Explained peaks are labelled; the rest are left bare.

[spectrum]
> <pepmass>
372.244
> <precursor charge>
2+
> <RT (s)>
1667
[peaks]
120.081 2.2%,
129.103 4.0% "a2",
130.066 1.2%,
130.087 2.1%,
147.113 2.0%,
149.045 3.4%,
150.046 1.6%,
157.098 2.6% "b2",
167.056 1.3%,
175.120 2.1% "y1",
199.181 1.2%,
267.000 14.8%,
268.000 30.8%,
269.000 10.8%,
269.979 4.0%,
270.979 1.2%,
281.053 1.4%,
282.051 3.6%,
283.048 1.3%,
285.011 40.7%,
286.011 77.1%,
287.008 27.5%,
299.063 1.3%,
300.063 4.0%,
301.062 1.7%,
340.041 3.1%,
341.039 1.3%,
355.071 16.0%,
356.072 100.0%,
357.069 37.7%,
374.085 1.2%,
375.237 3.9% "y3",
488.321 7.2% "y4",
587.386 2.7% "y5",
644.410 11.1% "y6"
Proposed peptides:
1) VGVLLSR, 90%
Elemental formula: C33H62N10O9
Calculated monoisotopic mass: 742.4701 Da
Intensity explained: 8%
Bonds covered: 5 of 6
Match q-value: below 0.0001
Neutral mass: 742.473 Da
Order taken from the database: L5-S6

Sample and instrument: The specimen is from Saccharomyces cerevisiae. The sample: material: mitochondria; genotype: wild type; method: Orbitrap Exploris 480, DDA positive mode. Digest: trypsin. Fragmentation method: HCD.